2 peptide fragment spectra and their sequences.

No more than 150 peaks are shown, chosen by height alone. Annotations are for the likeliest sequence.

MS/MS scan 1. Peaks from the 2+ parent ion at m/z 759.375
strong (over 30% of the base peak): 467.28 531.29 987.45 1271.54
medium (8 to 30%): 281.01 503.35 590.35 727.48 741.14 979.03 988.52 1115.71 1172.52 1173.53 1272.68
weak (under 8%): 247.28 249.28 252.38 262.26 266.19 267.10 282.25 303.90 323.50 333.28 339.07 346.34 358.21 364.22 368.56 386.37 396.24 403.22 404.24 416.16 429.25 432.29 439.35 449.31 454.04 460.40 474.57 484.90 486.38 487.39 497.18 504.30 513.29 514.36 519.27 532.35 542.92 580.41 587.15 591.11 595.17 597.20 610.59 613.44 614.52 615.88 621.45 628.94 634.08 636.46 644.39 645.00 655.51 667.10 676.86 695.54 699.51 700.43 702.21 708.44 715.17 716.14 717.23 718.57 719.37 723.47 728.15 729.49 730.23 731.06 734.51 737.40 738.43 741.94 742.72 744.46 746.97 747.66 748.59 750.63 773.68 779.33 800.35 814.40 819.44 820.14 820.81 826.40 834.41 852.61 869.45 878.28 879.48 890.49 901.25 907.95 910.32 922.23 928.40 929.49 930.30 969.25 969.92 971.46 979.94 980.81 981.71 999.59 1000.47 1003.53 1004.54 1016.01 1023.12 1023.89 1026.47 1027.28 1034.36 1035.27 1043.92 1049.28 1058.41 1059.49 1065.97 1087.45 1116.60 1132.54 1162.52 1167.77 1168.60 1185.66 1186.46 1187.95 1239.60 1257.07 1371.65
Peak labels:
b2 247.28
y3 333.28
b3 346.34
a5 432.29
b5 460.40
a6 503.35
b6-H2O 513.29
b6-H2O isotope 514.36
y4 519.27
b6 531.29
b6 isotope 532.35
y5 590.35
b8 699.51
y6 718.57
y8 890.49
b10 928.40
b10 isotope 929.49
y9 987.45
y9 isotope 988.52
b11 999.59
b11 isotope 1000.47
y10 1058.41
y10 isotope 1059.49
y11 1115.71
y11 isotope 1116.60
y12 1172.52
y12 isotope 1173.53
b12 1185.66
y13 1271.54
y13 isotope 1272.68
b14 1371.65
Top hit: VM[+15.9949]VGGAPATQAWADK
Estimated confidence: 99%
Calculated monoisotopic mass: 1516.7344 Da
Intensity explained: 53%
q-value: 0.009

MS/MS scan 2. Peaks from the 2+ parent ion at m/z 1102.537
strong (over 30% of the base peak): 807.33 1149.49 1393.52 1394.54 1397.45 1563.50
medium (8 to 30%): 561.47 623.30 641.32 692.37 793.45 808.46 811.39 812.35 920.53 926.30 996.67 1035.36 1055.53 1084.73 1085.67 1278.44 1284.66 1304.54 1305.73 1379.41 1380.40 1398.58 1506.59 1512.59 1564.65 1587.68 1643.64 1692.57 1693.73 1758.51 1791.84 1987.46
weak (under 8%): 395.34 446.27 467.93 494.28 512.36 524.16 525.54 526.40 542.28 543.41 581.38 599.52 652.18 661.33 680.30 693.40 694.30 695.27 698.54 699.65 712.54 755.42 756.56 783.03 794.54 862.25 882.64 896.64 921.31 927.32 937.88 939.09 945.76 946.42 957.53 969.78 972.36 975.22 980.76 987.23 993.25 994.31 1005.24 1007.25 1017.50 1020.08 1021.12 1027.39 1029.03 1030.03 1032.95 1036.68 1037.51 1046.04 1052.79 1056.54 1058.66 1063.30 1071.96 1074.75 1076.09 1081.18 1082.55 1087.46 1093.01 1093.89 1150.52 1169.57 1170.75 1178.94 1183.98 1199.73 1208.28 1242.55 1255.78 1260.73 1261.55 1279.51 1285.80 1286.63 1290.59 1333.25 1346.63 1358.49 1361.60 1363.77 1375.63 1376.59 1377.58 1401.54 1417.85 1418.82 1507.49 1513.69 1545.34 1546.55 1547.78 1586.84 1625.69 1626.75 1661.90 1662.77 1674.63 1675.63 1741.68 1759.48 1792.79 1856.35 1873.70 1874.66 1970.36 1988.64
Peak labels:
y4 446.27
b5-H2O 494.28
b5 512.36
y5 561.47
b6-H2O 623.30
b6 641.32
b7-H2O 680.30
y6 692.37
y6 isotope 693.40
b8-H2O 793.45
b8-H2O isotope 794.54
y7 807.33
y7 isotope 808.46
b8 811.39
b8 isotope 812.35
y8 920.53
b9 926.30
b9 isotope 927.32
y18++ 996.67
y9 1035.36
b10 1055.53
b10 isotope 1056.54
y10 1149.49
y10 isotope 1150.52
b11 1169.57
b11 isotope 1170.75
y11 1278.44
y11 isotope 1279.51
b12 1284.66
b12 isotope 1285.80
b13-H2O 1379.41
b13-H2O isotope 1380.40
y12 1393.52
y12 isotope 1394.54
b13 1397.45
b13 isotope 1398.58
y13 1506.59
y13 isotope 1507.49
b14 1512.59
b14 isotope 1513.69
y14-NH3 1546.55
y14 1563.50
y14 isotope 1564.65
b15-H2O 1625.69
b15 1643.64
y15-H2O 1674.63
y15 1692.57
y15 isotope 1693.73
b16-NH3 1741.68
b16 1758.51
b16 isotope 1759.48
y16 1791.84
y16 isotope 1792.79
Top hit: IVTVVEGIDENDIDMDDLAK
Estimated confidence: 99%
Calculated monoisotopic mass: 2203.0566 Da
Intensity explained: 68%
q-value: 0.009

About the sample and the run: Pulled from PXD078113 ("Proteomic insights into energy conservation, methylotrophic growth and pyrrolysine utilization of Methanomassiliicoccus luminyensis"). The biological source of the sample is Methanomassiliicoccus luminyensis B10. Experimental condition: strain: B10 (DSM 25720); material: cell pellet; medium: Mpt1 medium with 16.7 mM trimethylamine; setting: anoxic batch culture, H2/CO2 80:20, 37 °C, dark; time: early exponential growth phase; extract: whole-cell protein, SDS-PAGE in-gel digest. Peptides were produced with trypsin as the protease. The peptide ions were fragmented by CID; the mass spectrometer was LTQ Orbitrap. Fragments were measured at unit resolution, so match them within 0.5 m/z.